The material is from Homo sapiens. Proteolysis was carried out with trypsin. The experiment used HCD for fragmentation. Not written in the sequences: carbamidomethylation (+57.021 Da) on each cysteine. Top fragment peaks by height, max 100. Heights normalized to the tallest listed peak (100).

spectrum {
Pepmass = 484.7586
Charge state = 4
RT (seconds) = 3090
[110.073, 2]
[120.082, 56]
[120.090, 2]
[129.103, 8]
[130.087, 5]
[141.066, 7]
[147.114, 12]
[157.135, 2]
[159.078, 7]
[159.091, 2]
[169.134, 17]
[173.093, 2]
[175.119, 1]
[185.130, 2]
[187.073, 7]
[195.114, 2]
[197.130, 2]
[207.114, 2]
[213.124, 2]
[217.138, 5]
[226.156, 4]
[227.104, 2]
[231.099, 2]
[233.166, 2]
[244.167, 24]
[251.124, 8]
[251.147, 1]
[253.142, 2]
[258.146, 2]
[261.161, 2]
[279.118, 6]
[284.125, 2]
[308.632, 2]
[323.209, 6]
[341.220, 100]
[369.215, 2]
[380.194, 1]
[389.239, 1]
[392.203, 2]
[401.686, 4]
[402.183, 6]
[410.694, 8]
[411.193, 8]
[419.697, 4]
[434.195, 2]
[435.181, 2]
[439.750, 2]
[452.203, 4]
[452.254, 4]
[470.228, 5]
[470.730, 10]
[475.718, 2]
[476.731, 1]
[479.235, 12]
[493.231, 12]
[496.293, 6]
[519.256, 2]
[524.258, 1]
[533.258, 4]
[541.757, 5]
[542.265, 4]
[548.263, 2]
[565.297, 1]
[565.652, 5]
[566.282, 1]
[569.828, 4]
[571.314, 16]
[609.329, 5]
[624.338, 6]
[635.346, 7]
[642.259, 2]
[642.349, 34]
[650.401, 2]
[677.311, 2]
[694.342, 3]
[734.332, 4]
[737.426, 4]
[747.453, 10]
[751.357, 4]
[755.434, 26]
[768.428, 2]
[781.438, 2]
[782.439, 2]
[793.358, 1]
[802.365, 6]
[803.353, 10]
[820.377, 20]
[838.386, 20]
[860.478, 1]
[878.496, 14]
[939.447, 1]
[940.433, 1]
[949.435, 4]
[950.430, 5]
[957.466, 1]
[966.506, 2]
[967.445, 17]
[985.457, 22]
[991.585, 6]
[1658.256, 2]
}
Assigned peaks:
m/z 147.114: y1
m/z 244.167: y2
m/z 341.220: y3
m/z 571.314: y5
m/z 642.349: y6
m/z 755.434: y7
m/z 452.203: b3
m/z 565.297: b4
m/z 694.342: b5
m/z 751.357: b6
m/z 838.386: b7
m/z 419.697: b7^2
m/z 985.457: b8
m/z 493.231: b8^2
m/z 541.757: b9^2
m/z 129.103: y1-H2O
m/z 130.087: y1-NH3
m/z 226.156: y2-H2O
m/z 323.209: y3-H2O
m/z 452.254: y4-H2O
m/z 624.338: y6-H2O
m/z 737.426: y7-H2O
m/z 369.215: y7-H2O^2
m/z 434.195: b3-H2O
m/z 435.181: b3-NH3
m/z 548.263: b4-NH3
m/z 677.311: b5-NH3
m/z 734.332: b6-NH3
m/z 820.377: b7-H2O
m/z 410.694: b7-H2O^2
m/z 967.445: b8-H2O
m/z 957.466: a8
m/z 157.135: internal-LA-CO
m/z 159.078: internal-EG-CO
m/z 169.134: internal-PV-CO
m/z 173.093: internal-AT
m/z 185.130: internal-LA
m/z 187.073: internal-EG
m/z 195.114: internal-PP
m/z 197.130: internal-PV
m/z 227.104: internal-EP
m/z 231.099: internal-TE
m/z 380.194: internal-HLE
m/z 110.073: immonium H
m/z 120.082: immonium F
m/z 159.091: immonium W
Shortlist:
#1 QWHLEGSFPVLATEPPK (secure)
Modified residues: none
Chemical formula: C91H134N22O25
Theoretical neutral mass: 1934.9890 Da
Error: +8.4 ppm
Intensity explained: 70%
Backbone bonds with an ion: 13 of 16
Protein: Beta-crystallin B1 (CRYBB1, P53674)
Location: 236-252
Taxon: Homo sapiens
Precursor neutral mass: 1935.005 Da
Order not shown by the fragments: Q1-H3, T13-E14